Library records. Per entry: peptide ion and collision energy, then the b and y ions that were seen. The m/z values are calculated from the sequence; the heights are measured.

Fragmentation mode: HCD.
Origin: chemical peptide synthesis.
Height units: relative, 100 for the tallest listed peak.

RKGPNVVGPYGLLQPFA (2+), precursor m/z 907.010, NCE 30
237.123, 28 (y2)
285.203, 3 (b2)
334.176, 100 (y3)
462.235, 8 (y4)
534.801, 2 (b10++)
553.320, 2 (b5)
563.312, 9 (b11++)
619.854, 26 (b12++)
652.389, 7 (b6)
676.396, 19 (b13++)
740.425, 40 (b14++)
751.457, 17 (b7)
788.952, 4 (b15++)
808.479, 6 (b8)
862.486, 5 (b16++)
1062.562, 2 (y10)
1068.595, 5 (b10)
1125.616, 5 (b11)
1238.700, 10 (b12)
1351.784, 18 (b13)
1479.843, 43 (b14)

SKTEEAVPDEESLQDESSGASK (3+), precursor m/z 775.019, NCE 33
147.113, 8 (y1)
216.134, 18 (b2)
225.121, 2 (y5++)
234.145, 33 (y2)
305.182, 10 (y3)
317.182, 5 (b3)
362.203, 27 (y4)
449.235, 29 (y5)
454.701, 3 (y9++)
536.267, 42 (y6)
543.751, 1 (b10++)
575.267, 11 (b5)
608.272, 2 (b11++)
646.304, 27 (b6)
651.788, 1 (b12++)
665.310, 42 (y7)
745.373, 100 (b7)
780.337, 87 (y8)
789.842, 15 (y15++)
839.376, 1 (y16++)
842.425, 2 (b8)
908.396, 60 (y9)
939.416, 2 (y18++)
957.452, 8 (b9)
1021.480, 22 (y10)
1086.495, 9 (b10)
1108.512, 29 (y11)
1215.538, 5 (b11)
1237.554, 8 (y12)
1302.570, 8 (b12)
1366.597, 4 (y13)
1415.654, 2 (b13)
1481.624, 3 (y14)
1578.677, 2 (y15)

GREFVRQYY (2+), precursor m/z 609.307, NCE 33
182.081, 74 (y1)
214.130, 31 (b2)
343.172, 16 (b3)
345.145, 26 (y2)
364.690, 16 (y5++)
373.209, 76 (b6++)
437.238, 41 (b7++)
473.203, 15 (y3)
490.241, 21 (b4)
518.770, 41 (b8++)
580.796, 12 (y8++)
589.309, 44 (b5)
629.304, 43 (y4)
728.373, 100 (y5)
745.410, 13 (b6)
875.441, 75 (y6)
1004.484, 97 (y7)

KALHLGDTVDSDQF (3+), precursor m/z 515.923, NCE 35
166.086, 100 (y1)
200.139, 2 (b2)
294.145, 3 (y2)
310.698, 1 (b6++)
313.223, 5 (b3)
368.211, 9 (b7++)
418.735, 28 (b8++)
450.282, 13 (b4)
468.269, 12 (b9++)
525.783, 25 (b10++)
563.366, 7 (b5)
569.299, 6 (b11++)
620.388, 1 (b6)
626.812, 7 (b12++)
735.415, 4 (b7)
836.462, 8 (b8)
935.531, 5 (b9)
1050.558, 3 (b10)

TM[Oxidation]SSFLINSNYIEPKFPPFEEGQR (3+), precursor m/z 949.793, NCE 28
175.119, 5 (y1)
249.090, 55 (b2)
336.122, 13 (b3)
360.199, 9 (y3)
423.154, 5 (b4)
480.233, 13 (y8++)
489.242, 6 (y4)
570.223, 3 (b5)
666.341, 17 (y11++)
683.307, 8 (b6)
787.404, 4 (y13++)
796.391, 4 (b7)
862.405, 14 (y7)
868.936, 6 (y14++)
925.957, 8 (y15++)
959.458, 100 (y8)
969.473, 17 (y16++)
1026.495, 65 (y17++)
1083.037, 57 (y18++)
1106.526, 22 (y9)
1139.579, 48 (y19++)
1213.113, 33 (y20++)
1234.621, 5 (y10)
1256.629, 21 (y21++)
1300.145, 54 (y22++)
1331.674, 65 (y11)
1460.717, 16 (y12)
1573.801, 7 (y13)
1613.752, 3 (b14)

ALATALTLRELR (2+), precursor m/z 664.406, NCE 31
175.119, 37 (y1)
185.128, 34 (b2)
256.166, 20 (b3)
288.203, 100 (y2)
357.213, 8 (b4)
417.246, 7 (y3)
428.250, 5 (b5)
536.827, 6 (y9++)
572.346, 16 (y10++)
628.888, 6 (y11++)
642.382, 28 (b7)
911.567, 8 (b9)
1040.610, 50 (b10)
1153.694, 16 (b11)